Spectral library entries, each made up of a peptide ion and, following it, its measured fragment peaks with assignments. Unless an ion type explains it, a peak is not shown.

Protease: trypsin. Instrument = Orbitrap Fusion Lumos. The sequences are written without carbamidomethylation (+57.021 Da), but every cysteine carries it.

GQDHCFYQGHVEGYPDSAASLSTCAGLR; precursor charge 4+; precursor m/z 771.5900
110.070|3 "immonium H"
131.081|1 "internal SA-CO"
136.075|4 "immonium Y"
141.065|1 "internal SA-H2O"
158.091|1 "a2"
159.076|2 "internal SA"
173.128|6 "internal SL-CO"
175.119|6 "y1"
201.123|3 "internal SL"
212.102|2 "internal SAA-H2O"
213.086|9 "internal PD"
230.114|2 "internal SAA"
282.108|15 "internal PDS-H2O"
288.204|1 "y2"
292.129|1 "internal YQ"
300.119|6 "internal PDS"
328.195|1 "y3-NH3"
345.223|4 "y3"
371.153|2 "internal PDSA"
399.235|2 "y4-NH3"
410.179|1 "a4"
416.261|7 "y4"
438.170|4 "b4"
559.268|1 "y5-NH3"
576.291|14 "y5"
677.338|25 "y6"
745.268|2 "b6"
764.371|79 "y7"
830.827|3 "b14-H2O++"
859.449|2 "y8-H2O"
877.453|18 "y8"
888.370|2 "b15++"
945.876|12 "b16++"
964.488|26 "y9"
1017.519|2 "y10-H2O"
1035.522|7 "y10"
1093.417|3 "b9"
1202.480|10 "a10"
1230.473|21 "b10"
1329.540|16 "b11"
1458.582|14 "b12"
1515.605|34 "b13"
1650.675|36 "a14"
1678.667|100 "b14"
1959.763|38 "b17-H2O"
1977.777|19 "b17"
2030.803|11 "b18-H2O"
2048.818|14 "b18"
2188.881|11 "b20-H2O"
Confidence in the match: very strong

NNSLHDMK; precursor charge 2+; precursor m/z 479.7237
104.053|10 "immonium M"
110.071|58 "immonium H"
129.102|56 "y1-H2O"
130.086|22 "y1-NH3"
147.113|46 "y1"
201.099|5 "a2"
211.084|3 "b2-H2O"
212.066|25 "b2-NH3"
229.092|31 "b2"
251.150|6 "internal LH"
253.093|51 "internal HD"
260.142|6 "y2-H2O"
278.153|100 "y2"
298.114|16 "b3-H2O"
316.123|8 "b3"
338.181|43 "internal SLH"
366.178|21 "internal LHD"
384.132|7 "internal HDM"
393.181|36 "y3"
414.191|6 "y7-NH3++"
429.210|27 "b4"
452.224|6 "internal NSLH"
453.206|35 "internal SLHD"
497.217|3 "internal LHDM"
512.230|8 "y4-H2O"
530.239|60 "y4"
643.322|28 "y5"
664.268|24 "b6-NH3"
681.294|28 "b6"
730.354|69 "y6"
827.369|11 "y7-NH3"
844.396|18 "y7"
Confidence in the match: very strong

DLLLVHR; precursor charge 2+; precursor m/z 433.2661
110.071|5 "immonium H"
158.092|1 "y1-NH3"
175.119|26 "y1"
199.180|11 "internal LL-CO"
201.123|100 "a2"
227.175|5 "internal LL"
229.118|46 "b2"
237.134|3 "internal VH"
294.166|1 "y2-H2O"
295.150|10 "y2-NH3"
312.177|19 "y2"
342.201|15 "b3"
350.215|4 "internal LVH"
394.219|4 "y3-NH3"
411.245|54 "y3"
455.286|2 "b4"
507.305|4 "y4-NH3"
524.329|95 "y4"
620.388|4 "y5-NH3"
637.413|78 "y5"
Confidence in the match: strong
Other possibilities: DILLVHR (very weak)

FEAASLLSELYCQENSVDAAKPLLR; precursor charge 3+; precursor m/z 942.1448
101.070|3 "immonium Q"
102.055|4 "immonium E"
115.087|3 "internal AA-CO"
120.081|47 "immonium F"
133.043|3 "immonium C(cam)"
136.076|9 "immonium Y"
143.082|4 "internal AA"
173.127|3 "internal SL-CO"
175.119|17 "y1"
201.088|5 "internal EA"
201.123|9 "internal SL"
211.142|4 "internal PL"
217.082|13 "internal SE"
230.113|9 "internal AAS"
243.134|4 "internal EL"
249.123|43 "a2"
277.117|74 "b2"
277.152|8 "internal LY"
288.203|5 "y2"
289.097|9 "internal CQ"
312.155|14 "internal LSE-H2O"
324.101|6 "internal YC"
330.167|22 "internal LSE"
348.154|42 "b3"
419.190|7 "b4"
443.252|7 "internal LLSE"
488.207|5 "b5-H2O"
498.339|100 "y4"
601.299|6 "b6-H2O"
626.435|31 "y5"
697.475|18 "y6"
768.508|56 "y7"
800.907|11 "y14++"
873.928|7 "y15-NH3++"
883.536|39 "y8"
938.988|8 "y16++"
982.599|13 "y9"
994.985|4 "y17-NH3++"
1069.639|29 "y10"
1183.677|41 "y11"
1312.710|28 "y12"
1440.778|17 "y13"
1763.860|34 "y15"
2093.015|14 "y18"
Confidence in the match: very strong

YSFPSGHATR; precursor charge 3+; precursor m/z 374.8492
110.071|3 "immonium H"
120.081|12 "immonium F"
136.076|100 "immonium Y"
157.097|3 "internal PS-CO"
158.092|4 "y1-NH3"
175.119|20 "y1"
185.092|1 "internal PS"
195.087|1 "internal GH"
223.108|5 "a2"
242.634|2 "y4++"
245.127|1 "internal FP"
271.145|2 "y5++"
282.121|1 "internal SGH"
305.654|2 "y6-H2O++"
347.204|6 "y3"
354.186|1 "y7-H2O++"
379.169|1 "internal PSGH"
484.261|2 "y4"
541.284|9 "y5"
610.301|1 "y6-H2O"
611.292|2 "y6-NH3"
628.314|31 "y6"
707.351|1 "y7-H2O"
725.367|35 "y7"
Confidence in the match: very strong